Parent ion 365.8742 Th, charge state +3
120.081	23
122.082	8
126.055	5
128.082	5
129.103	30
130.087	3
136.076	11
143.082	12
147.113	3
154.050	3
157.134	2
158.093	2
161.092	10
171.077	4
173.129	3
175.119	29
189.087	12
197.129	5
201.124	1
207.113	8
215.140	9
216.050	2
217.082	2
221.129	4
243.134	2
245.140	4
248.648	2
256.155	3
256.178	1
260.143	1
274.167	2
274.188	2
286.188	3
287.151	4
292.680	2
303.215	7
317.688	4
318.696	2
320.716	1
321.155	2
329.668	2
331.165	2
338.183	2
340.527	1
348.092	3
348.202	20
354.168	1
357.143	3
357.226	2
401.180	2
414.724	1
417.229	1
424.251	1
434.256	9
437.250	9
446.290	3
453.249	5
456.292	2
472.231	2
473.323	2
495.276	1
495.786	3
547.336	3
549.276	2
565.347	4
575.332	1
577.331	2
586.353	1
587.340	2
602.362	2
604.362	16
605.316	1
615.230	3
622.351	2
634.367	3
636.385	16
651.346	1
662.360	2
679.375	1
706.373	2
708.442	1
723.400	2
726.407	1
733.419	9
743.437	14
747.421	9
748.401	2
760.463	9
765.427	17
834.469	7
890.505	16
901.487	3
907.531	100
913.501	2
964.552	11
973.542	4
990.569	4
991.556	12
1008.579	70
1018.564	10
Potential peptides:
* STFRGLMKR	99%
Molecular formula: C47H82N16O12S | Error: -1.0 ppm | Bond coverage: 8 of 8 | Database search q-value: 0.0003 | Stretches of unproven order: none
Identified fragments:
ion	m/z
y7	907.531
y8	1008.579
y1	175.119
Imm-F	120.081
y5	604.362
y7-NH3	890.505
y6-NH3	743.437
b2	189.087
y8-NH3	991.556
a2	161.092
y6	760.463
y3	434.256
y2	303.215
b2-H2O	171.077
y8-H2O	990.569
a6	634.367
y4	547.336
y2-NH3	286.188
y8-H2O 2+	495.786
y5-NH3	587.340
b6	662.360
y1-NH3	158.093
b5	549.276
y3-NH3	417.229
int(MK)	260.143

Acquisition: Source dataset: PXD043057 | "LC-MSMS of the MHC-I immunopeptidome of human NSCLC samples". The biological source of the sample is Homo sapiens. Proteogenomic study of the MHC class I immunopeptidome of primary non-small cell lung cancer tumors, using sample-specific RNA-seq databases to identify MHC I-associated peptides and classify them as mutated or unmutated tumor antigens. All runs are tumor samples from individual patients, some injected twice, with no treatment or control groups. Recorded for this sample: material: lung tumor tissue; clinical group: non-small cell lung carcinoma; extract: MHC class I immunoprecipitation (W6/32), eluted peptides. The samples were not digested with a protease. Instrument = orbitrap.